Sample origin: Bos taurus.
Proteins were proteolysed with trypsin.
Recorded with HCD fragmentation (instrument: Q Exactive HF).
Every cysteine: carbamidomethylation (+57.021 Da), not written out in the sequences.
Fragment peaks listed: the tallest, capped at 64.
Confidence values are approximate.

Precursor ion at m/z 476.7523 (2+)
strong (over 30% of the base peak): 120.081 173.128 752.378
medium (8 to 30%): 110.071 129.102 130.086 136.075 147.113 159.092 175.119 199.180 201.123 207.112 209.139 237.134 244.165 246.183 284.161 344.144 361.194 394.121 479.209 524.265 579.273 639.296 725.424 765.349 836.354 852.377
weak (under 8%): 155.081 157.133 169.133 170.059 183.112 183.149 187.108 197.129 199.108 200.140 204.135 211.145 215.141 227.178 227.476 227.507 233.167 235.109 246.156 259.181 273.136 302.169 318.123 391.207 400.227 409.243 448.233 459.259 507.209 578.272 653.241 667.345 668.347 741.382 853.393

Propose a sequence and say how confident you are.
SLTFEEVK
Confidence in the match: 0.95

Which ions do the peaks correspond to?
120.081  imm F
129.102  y1-H2O
130.086  y1-NH3
147.113  y1
173.128  a2
183.112  b2-H2O
201.123  b2
246.183  y2
284.161  b3-H2O
302.169  b3
507.209  internal TFEE
578.272  b5
752.378  y6

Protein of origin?
Pro-FMRFamide-related neuropeptide VF (NPVF, Q9GM96), residues 58 to 65.

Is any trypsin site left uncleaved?
None.

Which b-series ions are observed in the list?
b2, b3 and b5.